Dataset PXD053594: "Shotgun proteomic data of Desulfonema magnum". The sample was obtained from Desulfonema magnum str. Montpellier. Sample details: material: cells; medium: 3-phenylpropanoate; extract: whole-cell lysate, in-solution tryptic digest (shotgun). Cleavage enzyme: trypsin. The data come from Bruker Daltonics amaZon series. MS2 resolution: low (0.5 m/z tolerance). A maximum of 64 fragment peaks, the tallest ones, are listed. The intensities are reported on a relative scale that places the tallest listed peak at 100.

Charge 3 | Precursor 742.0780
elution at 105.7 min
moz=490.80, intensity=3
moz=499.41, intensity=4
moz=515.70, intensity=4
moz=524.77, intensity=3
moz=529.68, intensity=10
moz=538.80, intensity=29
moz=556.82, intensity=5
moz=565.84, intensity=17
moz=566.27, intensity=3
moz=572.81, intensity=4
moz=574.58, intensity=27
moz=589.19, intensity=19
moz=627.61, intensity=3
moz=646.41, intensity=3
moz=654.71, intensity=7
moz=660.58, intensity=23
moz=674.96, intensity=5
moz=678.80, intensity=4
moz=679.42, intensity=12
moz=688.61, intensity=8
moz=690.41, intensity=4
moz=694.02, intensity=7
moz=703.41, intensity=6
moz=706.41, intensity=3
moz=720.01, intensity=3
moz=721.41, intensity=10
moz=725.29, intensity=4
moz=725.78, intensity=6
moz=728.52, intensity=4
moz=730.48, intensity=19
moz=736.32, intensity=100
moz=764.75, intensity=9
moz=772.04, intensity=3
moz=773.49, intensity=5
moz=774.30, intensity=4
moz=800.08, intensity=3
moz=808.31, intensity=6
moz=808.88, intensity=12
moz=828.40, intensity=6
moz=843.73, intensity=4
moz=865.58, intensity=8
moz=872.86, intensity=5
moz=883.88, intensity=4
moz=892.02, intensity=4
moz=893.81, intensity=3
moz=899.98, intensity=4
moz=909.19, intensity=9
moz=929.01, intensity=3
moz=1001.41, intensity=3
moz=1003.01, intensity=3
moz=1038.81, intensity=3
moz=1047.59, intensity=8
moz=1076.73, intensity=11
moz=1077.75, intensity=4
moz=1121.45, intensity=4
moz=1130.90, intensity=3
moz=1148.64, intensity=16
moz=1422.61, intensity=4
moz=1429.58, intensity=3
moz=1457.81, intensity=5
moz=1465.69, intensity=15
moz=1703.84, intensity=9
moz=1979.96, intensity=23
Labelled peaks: 538.80 [y11++], 565.84 [b12-H2O++], 589.19 [y12++ or y18-H2O+++], 660.58 [y20+++], 679.42 [y7], 736.32 [p-H2O+++], 764.75 [b16-H2O++ or b16-NH3++], 773.49 [b16++], 892.02 [y18++], 899.98 [b19-H2O++], 909.19 [b19++], 1047.59 [b11], 1076.73 [y11], 1077.75 [y11 M+1], 1148.64 [b12], 1457.81 [b15-NH3], 1703.84 [b18]
Proposed sequence: SGTPVQGHIGLTPQTASALGGFK 0.90
Molecular formula: C98H158N28O31 | Mass error: +21.3 ppm | Share of listed intensity explained: 50% | Cleavages seen: 7 of 22 | Protein match: 3-methyl-2-oxobutanoate hydroxymethyltransferase (panB, A0A975BMZ6) | Order not fixed by the main ion series: S1-T3, P4-V5, Q6-L11, P13-A16, S17-A18, G20-K23